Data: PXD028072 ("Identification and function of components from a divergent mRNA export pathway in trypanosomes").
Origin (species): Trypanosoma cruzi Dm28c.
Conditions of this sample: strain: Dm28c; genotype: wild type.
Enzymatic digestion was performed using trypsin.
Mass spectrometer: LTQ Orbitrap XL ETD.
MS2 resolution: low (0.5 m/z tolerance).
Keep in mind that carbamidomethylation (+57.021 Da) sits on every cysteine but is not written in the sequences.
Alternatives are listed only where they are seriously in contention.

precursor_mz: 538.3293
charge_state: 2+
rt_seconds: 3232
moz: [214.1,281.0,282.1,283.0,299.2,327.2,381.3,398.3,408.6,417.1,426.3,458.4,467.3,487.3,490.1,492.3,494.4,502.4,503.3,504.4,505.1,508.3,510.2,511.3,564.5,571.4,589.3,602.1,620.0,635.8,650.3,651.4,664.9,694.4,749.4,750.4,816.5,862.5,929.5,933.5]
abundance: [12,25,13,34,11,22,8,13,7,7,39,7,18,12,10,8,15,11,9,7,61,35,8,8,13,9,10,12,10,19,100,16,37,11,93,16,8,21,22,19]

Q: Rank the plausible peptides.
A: AAALVYNLIK, firm

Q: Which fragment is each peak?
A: 214.1 b_3, 299.2 a_4, 327.2 b_4, 426.3 b_5, 467.3 y_8++, 487.3 y_4, 589.3 b_6, 650.3 y_5, 651.4 y_5 13C, 749.4 y_6, 750.4 y_6 13C, 816.5 b_8, 862.5 y_7, 929.5 b_9, 933.5 y_8

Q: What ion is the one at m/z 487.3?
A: The identity of the m/z 487.3 peak is y_4: the last 4 residues (NLIK), charge 1+.

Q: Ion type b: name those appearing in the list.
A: b3, b4, b5, b6, b8 and b9.

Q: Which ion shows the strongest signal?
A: That peak, m/z 650.3, is y_5: the last 5 residues (YNLIK), charge 1+.

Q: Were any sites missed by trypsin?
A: No, none.